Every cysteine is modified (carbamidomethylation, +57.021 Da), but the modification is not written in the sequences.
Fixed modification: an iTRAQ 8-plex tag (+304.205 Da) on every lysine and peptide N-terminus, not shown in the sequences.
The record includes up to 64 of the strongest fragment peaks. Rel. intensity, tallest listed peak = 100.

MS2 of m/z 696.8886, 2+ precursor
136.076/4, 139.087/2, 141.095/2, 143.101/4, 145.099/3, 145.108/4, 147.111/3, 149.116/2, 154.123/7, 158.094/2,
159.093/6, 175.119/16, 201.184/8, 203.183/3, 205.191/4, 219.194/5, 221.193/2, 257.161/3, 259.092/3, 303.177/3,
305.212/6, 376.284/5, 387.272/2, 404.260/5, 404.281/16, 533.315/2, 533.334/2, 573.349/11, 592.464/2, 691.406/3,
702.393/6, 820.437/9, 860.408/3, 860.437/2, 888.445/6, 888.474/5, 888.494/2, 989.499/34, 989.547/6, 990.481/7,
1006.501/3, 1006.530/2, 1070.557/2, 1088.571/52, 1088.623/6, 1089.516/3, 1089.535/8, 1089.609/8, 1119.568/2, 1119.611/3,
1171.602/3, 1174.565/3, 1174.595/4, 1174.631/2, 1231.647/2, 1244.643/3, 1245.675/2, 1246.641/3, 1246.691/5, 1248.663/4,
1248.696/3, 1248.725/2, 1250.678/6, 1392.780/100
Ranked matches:
#1 VTGEEWLVR - 0.99
Elemental formula: C56[13C]7H101N16[15N]O18
Theoretical neutral mass: 1391.7716 Da
Residues the ladder does not order: G3-E4
Marked peaks: 158.094 = y1-NH3; 159.093 = immonium W; 175.119 = y1; 257.161 = y2-NH3; 305.212 = cleaved tag; 376.284 = a1; 387.272 = y3; 404.281 = b1; 573.349 = y4; 691.406 = b4; 702.393 = y5; 820.437 = b5; 888.445 = y7; 989.499 = y8; 1006.501 = b6; 1119.611 = b7; 1392.780 = precursor

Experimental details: Sample source (organism): Felis catus. The protease here was trypsin. The peptides were measured on TripleTOF 5600.